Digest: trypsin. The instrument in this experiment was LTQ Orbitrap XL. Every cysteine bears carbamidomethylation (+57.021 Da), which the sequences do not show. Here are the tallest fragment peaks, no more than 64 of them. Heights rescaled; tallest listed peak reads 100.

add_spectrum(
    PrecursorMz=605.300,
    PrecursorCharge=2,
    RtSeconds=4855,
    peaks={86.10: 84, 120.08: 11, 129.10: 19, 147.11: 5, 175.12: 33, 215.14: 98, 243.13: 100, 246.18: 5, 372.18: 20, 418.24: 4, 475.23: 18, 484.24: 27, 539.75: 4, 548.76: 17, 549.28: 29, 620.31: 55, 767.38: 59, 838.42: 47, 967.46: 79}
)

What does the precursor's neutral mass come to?
M = (m/z − 1.00728) × 2 = 1208.585 Da.

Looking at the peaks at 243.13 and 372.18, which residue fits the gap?
The difference is 129.05, which corresponds to glutamate (E), residue mass 129.04.

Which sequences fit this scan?
LEEAFAMKDR
Confidence: very high

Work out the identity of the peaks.
86.10 = Imm-L/I; 120.08 = Imm-F; 175.12 = y1; 215.14 = a2; 243.13 = b2; 372.18 = b3; 418.24 = y3; 475.23 = y8-H2O++; 484.24 = y8++; 539.75 = y9-H2O++; 548.76 = y9++; 549.28 = y4; 620.31 = y5; 767.38 = y6; 838.42 = y7; 967.46 = y8

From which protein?
Acetolactate synthase (ilvI, Q88DY8), residues 530 to 539.

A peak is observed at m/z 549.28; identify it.
m/z 549.28 = y4; the last 4 residues (MKDR), charge 1+.

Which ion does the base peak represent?
The ion b2 gives the peak at m/z 243.13; it corresponds to the first 2 residues (LE), charge 1+.

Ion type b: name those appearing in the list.
b2 and b3.